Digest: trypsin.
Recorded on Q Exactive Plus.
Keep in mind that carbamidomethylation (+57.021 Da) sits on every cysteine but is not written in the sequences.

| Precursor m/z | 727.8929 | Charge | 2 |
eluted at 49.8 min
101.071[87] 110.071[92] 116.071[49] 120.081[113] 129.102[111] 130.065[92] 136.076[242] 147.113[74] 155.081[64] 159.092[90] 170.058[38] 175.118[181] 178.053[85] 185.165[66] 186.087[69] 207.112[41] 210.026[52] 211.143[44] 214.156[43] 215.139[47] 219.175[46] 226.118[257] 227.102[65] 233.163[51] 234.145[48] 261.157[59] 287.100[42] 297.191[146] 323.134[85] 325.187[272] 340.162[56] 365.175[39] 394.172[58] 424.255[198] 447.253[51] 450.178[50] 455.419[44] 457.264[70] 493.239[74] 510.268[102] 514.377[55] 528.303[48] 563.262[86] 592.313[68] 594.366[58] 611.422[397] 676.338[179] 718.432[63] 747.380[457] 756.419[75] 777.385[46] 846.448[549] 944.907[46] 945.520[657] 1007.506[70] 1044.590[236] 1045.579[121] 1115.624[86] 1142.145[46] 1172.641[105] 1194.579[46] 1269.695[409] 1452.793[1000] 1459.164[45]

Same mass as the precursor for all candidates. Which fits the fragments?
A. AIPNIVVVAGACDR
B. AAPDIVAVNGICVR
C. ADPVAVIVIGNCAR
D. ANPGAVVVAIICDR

Answer: D

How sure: confident
Ion assignments: int(PG) at 155.081, y_1 at 175.118, b_2 at 186.087, int(PGA) at 226.118, b_4-NH3 at 323.134, int(PGAV) at 325.187, b_4 at 340.162, b_5-NH3 at 394.172, int(PGAVV) at 424.255, y_3 at 450.178, b_6-NH3 at 493.239, b_6 at 510.268, y_4 at 563.262, b_7-NH3 at 592.313, y_5 at 676.338, y_6 at 747.380, y_7 at 846.448, y_8 at 945.520, y_9 at 1044.590, y_10 at 1115.624, y_11 at 1172.641, y_12 at 1269.695